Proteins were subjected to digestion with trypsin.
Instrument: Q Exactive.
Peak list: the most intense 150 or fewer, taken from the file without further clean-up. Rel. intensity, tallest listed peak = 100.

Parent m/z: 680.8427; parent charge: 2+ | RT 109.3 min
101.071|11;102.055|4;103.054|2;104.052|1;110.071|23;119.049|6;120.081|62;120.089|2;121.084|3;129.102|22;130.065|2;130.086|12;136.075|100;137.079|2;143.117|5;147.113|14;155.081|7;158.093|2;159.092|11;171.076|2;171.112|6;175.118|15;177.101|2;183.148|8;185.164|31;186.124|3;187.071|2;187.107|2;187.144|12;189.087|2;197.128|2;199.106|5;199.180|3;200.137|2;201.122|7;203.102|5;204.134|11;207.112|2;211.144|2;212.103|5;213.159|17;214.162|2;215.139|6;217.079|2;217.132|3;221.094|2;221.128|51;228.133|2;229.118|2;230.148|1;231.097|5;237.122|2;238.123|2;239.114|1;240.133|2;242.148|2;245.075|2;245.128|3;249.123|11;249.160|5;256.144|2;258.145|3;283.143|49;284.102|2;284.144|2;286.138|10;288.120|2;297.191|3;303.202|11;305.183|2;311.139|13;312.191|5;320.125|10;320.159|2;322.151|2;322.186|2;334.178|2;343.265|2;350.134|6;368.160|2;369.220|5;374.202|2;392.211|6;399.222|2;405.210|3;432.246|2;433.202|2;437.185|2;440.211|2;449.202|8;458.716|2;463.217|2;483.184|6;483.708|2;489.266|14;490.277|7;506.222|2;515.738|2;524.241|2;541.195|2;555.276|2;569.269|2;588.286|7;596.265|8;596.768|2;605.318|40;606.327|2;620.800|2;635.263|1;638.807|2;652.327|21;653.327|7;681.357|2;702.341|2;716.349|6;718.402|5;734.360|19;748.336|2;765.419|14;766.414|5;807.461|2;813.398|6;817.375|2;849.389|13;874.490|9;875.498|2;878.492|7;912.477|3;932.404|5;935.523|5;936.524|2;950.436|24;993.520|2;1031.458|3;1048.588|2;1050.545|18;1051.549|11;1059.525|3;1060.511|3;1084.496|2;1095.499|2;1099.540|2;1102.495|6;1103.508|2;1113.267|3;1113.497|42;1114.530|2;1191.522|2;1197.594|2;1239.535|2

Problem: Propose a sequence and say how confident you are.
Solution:
1. YFGDIIYGEVGK	almost certain, 99%

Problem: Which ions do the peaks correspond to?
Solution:
102.055  imm(E)
120.081  imm(F)
121.084  imm(F) M+1
129.102  y1-H2O
130.086  y1-NH3
136.075  imm(Y)
137.079  imm(Y) M+1
147.113  y1
186.124  y2-H2O
187.107  y2-NH3
204.134  y2
283.143  a2
284.144  a2 M+1
286.138  int(GDI)
303.202  y3
311.139  b2
320.125  int(FGD)
334.178  int(IYG)
350.134  int(YGE)
368.160  b3
374.202  y7-H2O²⁺
399.222  int(GDII)
432.246  y4
449.202  int(YGEV)
463.217  int(IYGE)
483.184  b4
489.266  y5
596.265  b5
652.327  y6
653.327  y6 M+1
765.419  y7
878.492  y8
993.520  y9
1050.545  y10
1051.549  y10 M+1
1197.594  y11
Apparently also in the isolation window: TFYTDEPWFR [z=2] - y1 175.118, b2 249.123, y2 322.186, y4 605.318, y5 734.360, y6 849.389, y7 950.436, y8 1113.497